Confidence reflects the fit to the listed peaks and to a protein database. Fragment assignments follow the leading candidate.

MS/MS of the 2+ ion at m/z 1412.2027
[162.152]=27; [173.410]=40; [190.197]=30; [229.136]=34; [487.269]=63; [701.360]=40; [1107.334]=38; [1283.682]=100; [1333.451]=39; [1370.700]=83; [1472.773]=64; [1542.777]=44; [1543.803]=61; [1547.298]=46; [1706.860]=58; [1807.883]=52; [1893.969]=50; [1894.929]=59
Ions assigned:
y4 487.269
y6 +VD 701.360
y11 1283.682
y12 +S 1370.700
y14 +AT 1542.777
y17 +STY 1893.969
Match: FLNAQAGDLSTYATSPIWSVVDGPWK
Conf.: tentative, 60%
Other possibilities: another sequence or form [tentative, 40%]
Measured neutral mass: 2822.391 Da

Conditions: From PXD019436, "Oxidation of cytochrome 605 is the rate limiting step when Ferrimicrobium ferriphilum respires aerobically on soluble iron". The specimen is from Ferrimicrobium acidiphilum DSM 19497. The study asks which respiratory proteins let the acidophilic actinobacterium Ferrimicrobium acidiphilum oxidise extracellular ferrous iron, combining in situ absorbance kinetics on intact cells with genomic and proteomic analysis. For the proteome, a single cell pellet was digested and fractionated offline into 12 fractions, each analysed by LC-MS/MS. The digest was prepared with trypsin. These are HCD spectra acquired on Orbitrap Fusion.